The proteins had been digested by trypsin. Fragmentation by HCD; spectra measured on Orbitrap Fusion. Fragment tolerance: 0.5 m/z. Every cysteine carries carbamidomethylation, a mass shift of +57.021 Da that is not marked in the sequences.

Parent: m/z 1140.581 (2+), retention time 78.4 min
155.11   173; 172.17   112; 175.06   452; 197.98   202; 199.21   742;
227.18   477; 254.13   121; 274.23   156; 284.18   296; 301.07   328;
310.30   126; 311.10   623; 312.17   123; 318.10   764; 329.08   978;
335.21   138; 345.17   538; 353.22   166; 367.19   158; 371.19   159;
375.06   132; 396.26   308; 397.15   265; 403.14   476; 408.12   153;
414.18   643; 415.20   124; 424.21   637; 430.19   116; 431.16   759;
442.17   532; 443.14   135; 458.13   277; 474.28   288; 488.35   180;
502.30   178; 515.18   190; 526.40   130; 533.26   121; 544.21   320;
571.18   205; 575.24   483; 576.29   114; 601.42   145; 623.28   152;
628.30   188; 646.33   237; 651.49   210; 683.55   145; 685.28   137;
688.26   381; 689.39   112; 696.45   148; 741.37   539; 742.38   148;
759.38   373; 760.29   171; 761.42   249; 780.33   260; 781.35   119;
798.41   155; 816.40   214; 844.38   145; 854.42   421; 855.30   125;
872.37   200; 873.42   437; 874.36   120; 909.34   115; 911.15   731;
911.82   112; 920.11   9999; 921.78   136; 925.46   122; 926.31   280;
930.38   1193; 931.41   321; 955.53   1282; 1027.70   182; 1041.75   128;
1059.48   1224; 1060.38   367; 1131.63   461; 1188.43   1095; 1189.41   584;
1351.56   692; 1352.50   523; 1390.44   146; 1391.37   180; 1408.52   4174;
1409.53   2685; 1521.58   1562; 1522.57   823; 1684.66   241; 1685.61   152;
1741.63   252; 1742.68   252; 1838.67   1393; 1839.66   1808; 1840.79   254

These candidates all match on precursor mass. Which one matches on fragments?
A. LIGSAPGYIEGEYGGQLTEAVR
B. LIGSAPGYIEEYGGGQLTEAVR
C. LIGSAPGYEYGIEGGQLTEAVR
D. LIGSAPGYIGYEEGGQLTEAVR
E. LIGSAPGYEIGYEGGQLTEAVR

Best fit: D

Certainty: firm
Interpreted peaks: 175.06 y1, 345.17 y3, 474.28 y4, 575.24 y5, 688.26 y6, 816.40 y7, 873.42 y8, 930.38 y9, 1059.48 y10, 1188.43 y11, 1351.56 y12, 1408.52 y13, 1521.58 y14, 761.42 y14++, 1684.66 y15, 1741.63 y16, 1838.67 y17, 920.11 y17++, 955.53 y18++, 227.18 b2, 284.18 b3, 442.17 b5, 759.38 b8, 872.37 b9, 424.21 b5-H2O, 741.37 b8-H2O, 854.42 b9-H2O, 199.21 a2, 414.18 a5, 1131.63 p-H2O++, 443.14 b5 M+1, 576.29 y5 M+1, 689.39 y6 M+1, 742.38 b8-H2O M+1, 760.29 b8 M+1, 874.36 y8 M+1, 931.41 y9 M+1, 1060.38 y10 M+1, 1189.41 y11 M+1, 1352.50 y12 M+1, 1409.53 y13 M+1, 1522.57 y14 M+1, 1685.61 y15 M+1, 1742.68 y16 M+1, 1839.66 y17 M+1